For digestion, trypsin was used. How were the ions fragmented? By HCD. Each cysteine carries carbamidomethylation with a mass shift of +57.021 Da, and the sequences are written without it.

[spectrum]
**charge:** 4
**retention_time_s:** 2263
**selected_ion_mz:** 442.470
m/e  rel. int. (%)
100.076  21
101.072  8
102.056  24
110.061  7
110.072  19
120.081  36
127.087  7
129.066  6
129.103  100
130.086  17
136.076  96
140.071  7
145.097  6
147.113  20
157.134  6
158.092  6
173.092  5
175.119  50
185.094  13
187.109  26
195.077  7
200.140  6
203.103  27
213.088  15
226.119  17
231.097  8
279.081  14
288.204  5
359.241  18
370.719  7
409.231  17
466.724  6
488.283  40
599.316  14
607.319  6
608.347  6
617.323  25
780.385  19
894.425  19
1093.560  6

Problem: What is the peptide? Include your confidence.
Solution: ATEEDKAKNYEEALR, 99%

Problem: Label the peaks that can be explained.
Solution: 102.056 [immonium E], 136.076 [immonium Y], 145.097 [a2], 158.092 [y1-NH3], 173.092 [b2], 175.119 [y1], 200.140 [int KA], 203.103 [int TE-CO], 213.088 [int TE-H2O], 231.097 [int TE], 288.204 [y2], 359.241 [y3], 488.283 [y4], 599.316 [y5-H2O], 617.323 [y5], 780.385 [y6], 894.425 [y7], 1093.560 [y9]

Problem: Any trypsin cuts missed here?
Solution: 2: after K6 and K8.